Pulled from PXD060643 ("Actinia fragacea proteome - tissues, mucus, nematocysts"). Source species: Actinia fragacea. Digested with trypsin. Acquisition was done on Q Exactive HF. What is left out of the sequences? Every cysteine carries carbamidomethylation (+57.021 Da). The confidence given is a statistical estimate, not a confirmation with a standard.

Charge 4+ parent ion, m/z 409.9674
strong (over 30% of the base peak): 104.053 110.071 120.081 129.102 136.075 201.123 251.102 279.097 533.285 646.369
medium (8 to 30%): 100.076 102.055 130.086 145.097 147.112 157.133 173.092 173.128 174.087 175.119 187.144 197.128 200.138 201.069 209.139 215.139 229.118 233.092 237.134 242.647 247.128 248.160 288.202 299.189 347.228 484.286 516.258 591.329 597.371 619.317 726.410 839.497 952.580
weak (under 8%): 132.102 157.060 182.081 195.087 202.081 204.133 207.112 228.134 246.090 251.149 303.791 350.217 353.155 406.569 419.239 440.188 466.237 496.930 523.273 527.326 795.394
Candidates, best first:
1) MNSSGHAILEIHVTK: 0.99
Formula: C70H117N21O22S; Explained intensity: 35%; Termini: one end was not made by the enzyme; Order taken from the database: M1-N2, G5-A7
Fragment assignments: {"E immonium": 102.055, "M immonium": 104.053, "H immonium": 110.071, "y1-H2O": 129.102, "y1-NH3": 130.086, "y1": 147.112, "y4 2+": 242.647, "b2": 246.090, "y2": 248.160, "y5 2+": 299.189, "y3": 347.228, "internal IHV": 350.217, "internal SGHA": 353.155, "y11 3+": 406.569, "y4": 484.286, "y5": 597.371, "y6": 726.410, "y7": 839.497, "y8": 952.580}